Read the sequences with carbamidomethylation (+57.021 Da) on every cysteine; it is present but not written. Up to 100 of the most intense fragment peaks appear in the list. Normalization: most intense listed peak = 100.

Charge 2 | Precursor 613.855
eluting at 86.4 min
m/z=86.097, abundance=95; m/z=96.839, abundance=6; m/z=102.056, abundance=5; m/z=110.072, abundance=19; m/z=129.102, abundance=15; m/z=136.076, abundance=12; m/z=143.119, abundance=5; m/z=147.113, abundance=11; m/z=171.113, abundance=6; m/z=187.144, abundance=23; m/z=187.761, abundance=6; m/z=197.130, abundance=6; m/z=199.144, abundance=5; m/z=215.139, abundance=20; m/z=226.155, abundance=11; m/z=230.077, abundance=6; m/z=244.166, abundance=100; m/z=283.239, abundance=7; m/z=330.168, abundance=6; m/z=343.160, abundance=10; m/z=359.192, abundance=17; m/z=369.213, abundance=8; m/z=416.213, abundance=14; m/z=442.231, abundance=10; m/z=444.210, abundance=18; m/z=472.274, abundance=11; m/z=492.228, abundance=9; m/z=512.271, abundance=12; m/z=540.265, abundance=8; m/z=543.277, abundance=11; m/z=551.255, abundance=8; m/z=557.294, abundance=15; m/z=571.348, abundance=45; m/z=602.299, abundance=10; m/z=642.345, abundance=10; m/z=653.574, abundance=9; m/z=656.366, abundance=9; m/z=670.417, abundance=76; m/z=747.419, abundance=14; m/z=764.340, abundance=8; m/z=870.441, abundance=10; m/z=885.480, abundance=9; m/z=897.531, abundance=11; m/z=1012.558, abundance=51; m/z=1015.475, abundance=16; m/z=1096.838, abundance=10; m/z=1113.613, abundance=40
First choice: ITDNLVVIDPK, 99%
Mods: none; Molecular formula: C55H95N13O18; Matched intensity: 75%
Interpreted peaks: y1 147.113, y2 244.166, y3 359.192, y4 472.274, y5 571.348, y6 670.417, y8 897.531, y9 1012.558, y10 1113.613, b2 215.139, b3 330.168, b4 444.210, b5 557.294, b6 656.366, y1-H2O 129.102, y2-H2O 226.155, b2-H2O 197.130, b5-NH3 540.265, a2 187.144, a4 416.213, int VV 199.144, int DN 230.077, int DNL 343.160, int DNLV 442.231, imm. L/I 86.097

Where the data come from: The sample was prepared from Salmonella enterica subsp. enterica serovar Typhimurium str. 14028S. Sample conditions: strain: 14028s (NCTC 12023); genotype: wild type; material: whole cell lysate; treatment: growth temperature 20 °C; medium: LB medium. The protease used was trypsin. MS used: Q Exactive.